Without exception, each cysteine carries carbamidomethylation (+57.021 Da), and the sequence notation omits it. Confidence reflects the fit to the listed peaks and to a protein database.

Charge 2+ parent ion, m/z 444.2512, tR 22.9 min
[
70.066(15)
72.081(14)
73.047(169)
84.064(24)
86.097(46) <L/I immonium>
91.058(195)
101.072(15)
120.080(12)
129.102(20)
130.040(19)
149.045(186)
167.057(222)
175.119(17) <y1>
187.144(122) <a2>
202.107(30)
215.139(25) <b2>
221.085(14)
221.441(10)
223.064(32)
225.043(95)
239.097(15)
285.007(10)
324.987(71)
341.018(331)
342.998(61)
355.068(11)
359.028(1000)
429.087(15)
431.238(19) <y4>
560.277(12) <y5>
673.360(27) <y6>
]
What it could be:
- TIIENAAR | 90%
Modifications: none
Elemental formula: C37H66N12O13
Calculated monoisotopic mass: 886.4872 Da
Cleavages seen: 4 of 7
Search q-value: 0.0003
Protein: UDP-N-acetylglucosamine 1-carboxyvinyltransferase (murA1, A0A0H2ZNL3)
Position in protein: 182-189
Measured neutral mass: 886.488 Da

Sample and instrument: Species listed for the study: Streptococcus pneumoniae TIGR4 and Streptococcus pneumoniae D39. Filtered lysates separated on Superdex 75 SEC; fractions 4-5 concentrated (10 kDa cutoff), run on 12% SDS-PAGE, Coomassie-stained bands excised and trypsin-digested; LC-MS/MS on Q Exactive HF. Experimental condition: strain: TIGR4; genotype: wild type; material: cell lysate; extract: size-exclusion fractions 4-5, >10 kDa, SDS-PAGE band. Digested with trypsin. Instrument = Q Exactive HF.